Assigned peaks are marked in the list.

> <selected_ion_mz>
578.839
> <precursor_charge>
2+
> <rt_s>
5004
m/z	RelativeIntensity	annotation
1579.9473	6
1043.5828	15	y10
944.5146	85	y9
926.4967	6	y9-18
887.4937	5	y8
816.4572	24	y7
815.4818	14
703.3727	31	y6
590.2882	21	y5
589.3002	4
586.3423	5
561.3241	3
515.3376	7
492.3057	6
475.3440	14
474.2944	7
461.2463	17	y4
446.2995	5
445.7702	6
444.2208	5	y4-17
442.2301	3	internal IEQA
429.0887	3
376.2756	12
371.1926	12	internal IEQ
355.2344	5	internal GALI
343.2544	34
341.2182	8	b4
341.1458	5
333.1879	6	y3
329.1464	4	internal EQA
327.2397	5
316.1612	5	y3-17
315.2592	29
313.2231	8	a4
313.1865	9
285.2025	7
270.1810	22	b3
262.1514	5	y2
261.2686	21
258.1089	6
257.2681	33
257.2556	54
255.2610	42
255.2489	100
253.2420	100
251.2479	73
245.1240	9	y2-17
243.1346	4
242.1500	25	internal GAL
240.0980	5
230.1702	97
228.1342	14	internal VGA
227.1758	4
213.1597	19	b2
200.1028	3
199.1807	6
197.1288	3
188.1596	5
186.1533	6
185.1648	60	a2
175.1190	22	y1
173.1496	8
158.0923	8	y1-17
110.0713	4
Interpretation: IVGALIEQASR
Reliability: 0.99
PTMs: none | Intensity explained: 37% | Bonds covered: 10 of 10

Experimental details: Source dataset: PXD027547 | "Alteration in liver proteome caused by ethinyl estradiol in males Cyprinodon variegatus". Species sampled: Cyprinodon variegatus. Conditions of this sample: run type: fraction series; material: liver; sex: male; TMT mix: 5 ethinyl estradiol 100 ng/L pools and 5 solvent control (DMSO) pools; time: 7 days exposure. The sample was digested using trypsin. Data acquired on LTQ Orbitrap Elite.